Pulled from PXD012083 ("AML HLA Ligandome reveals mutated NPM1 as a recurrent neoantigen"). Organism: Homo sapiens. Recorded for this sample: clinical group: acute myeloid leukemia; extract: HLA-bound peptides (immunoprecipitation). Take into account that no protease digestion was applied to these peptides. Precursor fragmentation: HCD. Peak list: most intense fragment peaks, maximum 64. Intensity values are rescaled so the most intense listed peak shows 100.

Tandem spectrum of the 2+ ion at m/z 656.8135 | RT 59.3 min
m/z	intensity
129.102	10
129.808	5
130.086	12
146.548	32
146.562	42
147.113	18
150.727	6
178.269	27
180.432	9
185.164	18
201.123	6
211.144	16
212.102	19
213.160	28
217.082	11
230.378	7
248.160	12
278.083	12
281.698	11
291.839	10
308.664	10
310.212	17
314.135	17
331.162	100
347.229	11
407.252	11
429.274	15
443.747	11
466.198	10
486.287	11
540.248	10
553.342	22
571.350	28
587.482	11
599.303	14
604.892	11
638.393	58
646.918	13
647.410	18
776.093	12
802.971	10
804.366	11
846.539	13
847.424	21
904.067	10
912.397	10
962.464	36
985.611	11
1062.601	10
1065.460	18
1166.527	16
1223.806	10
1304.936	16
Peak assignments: 147.113 = y1, 248.160 = y2, 466.198 = y4, 599.303 = y10++, 217.082 = b2, 847.424 = b7, 962.464 = b8, 1065.460 = b9, 1166.527 = b10, 129.102 = y1-H2O, 130.086 = y1-NH3, 308.664 = b5-NH3++
Top hit: DTIRFVDDCTK
Certainty: 99%
Other possibilities: nothing close
Molecular formula: C55H89N15O20S; Monoisotopic mass: 1311.6129 Da; Share of listed intensity explained: 21%; Neutral mass: 1311.612 Da